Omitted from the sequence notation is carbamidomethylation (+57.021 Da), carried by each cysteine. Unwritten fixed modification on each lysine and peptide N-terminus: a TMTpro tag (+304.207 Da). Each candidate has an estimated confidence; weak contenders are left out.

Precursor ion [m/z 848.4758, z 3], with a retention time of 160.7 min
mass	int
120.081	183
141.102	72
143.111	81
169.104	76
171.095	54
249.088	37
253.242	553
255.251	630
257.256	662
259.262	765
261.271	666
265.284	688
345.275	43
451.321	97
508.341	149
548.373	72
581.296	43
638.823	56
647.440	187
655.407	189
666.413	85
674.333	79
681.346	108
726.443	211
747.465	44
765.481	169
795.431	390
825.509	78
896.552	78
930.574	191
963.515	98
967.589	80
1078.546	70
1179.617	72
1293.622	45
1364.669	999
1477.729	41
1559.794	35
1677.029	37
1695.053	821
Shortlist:
1. QTFNPADTNALVAAVAFGK, almost certain
Chemical formula: C103[13C]14H185N25[15N]4O33; Theoretical neutral mass: 2542.4041 Da; Precursor error: +0.6 ppm; Cleavages seen: 12 of 18; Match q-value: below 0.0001; Source protein: Mediator of RNA polymerase II transcription subunit 8 (Med8, A0A9J7JUH6); Position in protein: 180-198; Organism: Cricetulus griseus; Measured neutral mass: 2542.406 Da
Ion assignments: [(451.32, "y1"), (508.34, "y2"), (655.41, "y3"), (726.44, "y4"), (825.51, "y5"), (896.55, "y6"), (967.59, "y7"), (795.43, "b4"), (963.52, "b6"), (1078.55, "b7"), (1293.62, "b9"), (1364.67, "b10"), (1559.79, "b12-NH3"), (120.08, "Imm-F")]

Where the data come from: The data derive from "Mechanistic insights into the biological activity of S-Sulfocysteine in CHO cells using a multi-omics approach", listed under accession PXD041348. The sample material stems from Cricetulus griseus. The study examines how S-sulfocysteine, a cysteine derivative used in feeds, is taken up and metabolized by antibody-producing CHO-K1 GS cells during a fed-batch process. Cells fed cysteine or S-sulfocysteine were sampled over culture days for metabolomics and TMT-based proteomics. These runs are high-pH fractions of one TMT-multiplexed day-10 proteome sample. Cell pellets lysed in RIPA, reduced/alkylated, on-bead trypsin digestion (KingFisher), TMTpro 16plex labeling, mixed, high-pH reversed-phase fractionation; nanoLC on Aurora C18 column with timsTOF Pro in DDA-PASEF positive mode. Sample conditions: run type: fraction series; strain: CHO-K1 GS; material: cells; extract: tryptic peptides, high pH reversed-phase fraction; fraction: fraction 4. Digested with trypsin. These spectra were measured on timsTOF Pro.